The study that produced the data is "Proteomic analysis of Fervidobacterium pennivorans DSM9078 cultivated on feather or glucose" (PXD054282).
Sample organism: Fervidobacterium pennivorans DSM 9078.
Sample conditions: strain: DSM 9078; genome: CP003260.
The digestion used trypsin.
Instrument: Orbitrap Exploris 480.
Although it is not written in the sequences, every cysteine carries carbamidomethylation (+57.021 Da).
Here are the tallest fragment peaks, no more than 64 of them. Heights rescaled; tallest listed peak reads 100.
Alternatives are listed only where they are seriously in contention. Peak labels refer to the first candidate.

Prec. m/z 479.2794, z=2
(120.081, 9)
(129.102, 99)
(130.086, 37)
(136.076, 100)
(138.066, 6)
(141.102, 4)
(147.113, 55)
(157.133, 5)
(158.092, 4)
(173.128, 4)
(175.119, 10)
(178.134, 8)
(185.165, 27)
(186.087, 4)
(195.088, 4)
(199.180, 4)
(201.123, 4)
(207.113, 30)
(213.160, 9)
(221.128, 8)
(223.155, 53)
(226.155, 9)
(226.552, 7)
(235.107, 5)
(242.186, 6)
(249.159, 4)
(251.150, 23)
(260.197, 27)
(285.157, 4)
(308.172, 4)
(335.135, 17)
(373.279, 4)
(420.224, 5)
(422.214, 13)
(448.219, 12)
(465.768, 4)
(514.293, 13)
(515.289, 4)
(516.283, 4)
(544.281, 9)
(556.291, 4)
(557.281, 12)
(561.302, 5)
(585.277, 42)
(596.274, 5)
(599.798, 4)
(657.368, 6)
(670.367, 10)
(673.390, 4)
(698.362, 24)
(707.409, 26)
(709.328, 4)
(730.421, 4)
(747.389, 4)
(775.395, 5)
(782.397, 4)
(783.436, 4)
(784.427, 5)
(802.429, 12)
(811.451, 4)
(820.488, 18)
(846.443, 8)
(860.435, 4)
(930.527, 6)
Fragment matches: {"y1+": 147.113, "y2+": 260.197, "y3+": 373.279, "y6+": 707.409, "y7+": 820.488, "b2+": 251.150, "b3+": 308.172, "b4+": 422.214, "b5+": 585.277, "b6+": 698.362, "b7+": 811.451, "y1-H2O+": 129.102, "y1-NH3+": 130.086, "y2-H2O+": 242.186, "a2+": 223.155, "a5+": 557.281, "a6+": 670.367, "internal IGN": 285.157, "internal GNY": 335.135, "internal IGNY": 448.219, "immonium Y": 136.076}
Shortlist: {"HIGNYLLK": "favoured", "HIGNYILK": "outside chance"}
I/L variants: identical fragment masses.
Neutral mass: 956.544 Da